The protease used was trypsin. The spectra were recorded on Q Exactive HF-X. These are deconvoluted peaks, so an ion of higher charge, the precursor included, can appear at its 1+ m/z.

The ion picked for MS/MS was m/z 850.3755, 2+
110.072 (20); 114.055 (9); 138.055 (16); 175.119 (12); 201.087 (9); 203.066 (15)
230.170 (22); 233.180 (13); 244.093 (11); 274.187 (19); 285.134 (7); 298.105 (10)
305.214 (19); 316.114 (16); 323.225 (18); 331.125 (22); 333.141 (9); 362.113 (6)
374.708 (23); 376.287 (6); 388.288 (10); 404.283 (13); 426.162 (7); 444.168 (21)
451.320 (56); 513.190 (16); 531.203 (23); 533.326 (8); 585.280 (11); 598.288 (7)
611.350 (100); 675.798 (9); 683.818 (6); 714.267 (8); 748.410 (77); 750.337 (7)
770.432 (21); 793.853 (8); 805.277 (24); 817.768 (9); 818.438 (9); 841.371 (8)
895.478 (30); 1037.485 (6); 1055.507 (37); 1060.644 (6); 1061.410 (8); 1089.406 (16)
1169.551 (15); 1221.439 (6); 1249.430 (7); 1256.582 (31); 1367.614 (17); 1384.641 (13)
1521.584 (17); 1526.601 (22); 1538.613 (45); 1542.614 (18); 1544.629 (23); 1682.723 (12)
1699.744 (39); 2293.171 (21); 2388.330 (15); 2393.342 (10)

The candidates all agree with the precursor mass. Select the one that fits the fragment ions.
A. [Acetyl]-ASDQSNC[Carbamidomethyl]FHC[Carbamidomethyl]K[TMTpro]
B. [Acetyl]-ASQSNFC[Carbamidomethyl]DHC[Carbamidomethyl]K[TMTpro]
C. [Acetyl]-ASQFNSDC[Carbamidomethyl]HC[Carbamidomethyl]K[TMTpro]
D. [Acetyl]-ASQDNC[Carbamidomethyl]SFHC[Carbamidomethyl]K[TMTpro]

Answer A: [Acetyl]-ASDQSNC[Carbamidomethyl]FHC[Carbamidomethyl]K[TMTpro]. b and y ions matched: 19 for A, 9 for B, 9 for C and 13 for D.

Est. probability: 99%
Fragment annotation: {"y1": 451.320, "y2": 611.350, "y3": 748.410, "y4": 895.478, "y5": 1055.507, "y6": 1169.551, "y6++": 585.280, "y7": 1256.582, "y8": 1384.641, "y9++": 750.337, "y10++": 793.853, "b1": 114.055, "b2": 201.087, "b3": 316.114, "b4": 444.168, "b5": 531.203, "b7": 805.277, "b9": 1089.406, "b10": 1249.430, "y8-NH3": 1367.614, "y8-H2O++": 683.818, "b3-H2O": 298.105, "b4-H2O": 426.162, "b5-H2O": 513.190, "a9": 1061.410, "a10": 1221.439, "precursor-H2O++": 841.371, "precursor": 1699.744, "int. SD": 203.066, "int. DQ": 244.093, "int. FH": 285.134, "int. SDQ": 331.125, "int. SNC[Carbamidomethyl]": 362.113, "H immonium": 110.072, "cleaved tag": 305.214}